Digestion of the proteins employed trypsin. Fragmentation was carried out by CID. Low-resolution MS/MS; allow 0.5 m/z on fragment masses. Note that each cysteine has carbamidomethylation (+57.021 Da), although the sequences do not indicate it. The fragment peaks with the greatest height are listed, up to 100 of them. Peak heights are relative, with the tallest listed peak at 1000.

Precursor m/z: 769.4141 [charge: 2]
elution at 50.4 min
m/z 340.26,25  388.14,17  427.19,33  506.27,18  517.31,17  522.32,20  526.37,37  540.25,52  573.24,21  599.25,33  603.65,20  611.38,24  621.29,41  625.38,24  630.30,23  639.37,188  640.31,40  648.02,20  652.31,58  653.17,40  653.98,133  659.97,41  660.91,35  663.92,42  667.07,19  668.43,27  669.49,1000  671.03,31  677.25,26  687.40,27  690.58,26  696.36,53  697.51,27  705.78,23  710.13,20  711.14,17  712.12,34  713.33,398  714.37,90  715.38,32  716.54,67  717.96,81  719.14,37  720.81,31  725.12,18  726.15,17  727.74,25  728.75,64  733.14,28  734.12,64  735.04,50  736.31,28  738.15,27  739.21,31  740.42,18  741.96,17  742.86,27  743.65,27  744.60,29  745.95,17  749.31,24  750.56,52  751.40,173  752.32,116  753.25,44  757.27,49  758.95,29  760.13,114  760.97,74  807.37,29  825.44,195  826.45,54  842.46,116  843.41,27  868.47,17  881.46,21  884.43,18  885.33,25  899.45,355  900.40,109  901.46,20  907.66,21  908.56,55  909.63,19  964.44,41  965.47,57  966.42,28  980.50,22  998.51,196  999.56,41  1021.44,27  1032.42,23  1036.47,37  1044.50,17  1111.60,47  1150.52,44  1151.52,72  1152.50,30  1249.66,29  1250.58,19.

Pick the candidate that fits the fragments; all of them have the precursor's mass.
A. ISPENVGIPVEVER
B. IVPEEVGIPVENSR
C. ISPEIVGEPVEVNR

C. Matched b and y ions stand at 9 for A, 2 for B and 17 for C.

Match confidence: 0.99
Assigned peaks: [(517.31, "y4"), (713.33, "y6"), (842.46, "y7"), (899.45, "y8"), (998.51, "y9"), (1111.60, "y10"), (669.49, "y12^2"), (427.19, "b4"), (540.25, "b5"), (639.37, "b6"), (825.44, "b8"), (1150.52, "b11"), (1249.66, "b12"), (881.46, "y8-H2O"), (980.50, "y9-H2O"), (522.32, "b5-H2O"), (807.37, "b8-H2O"), (611.38, "a6"), (668.43, "a7"), (760.13, "prec-H2O^2"), (640.31, "b6 M+1"), (714.37, "y6 M+1"), (826.45, "b8 M+1"), (843.41, "y7 M+1"), (900.40, "y8 M+1"), (999.56, "y9 M+1"), (1250.58, "b12 M+1")]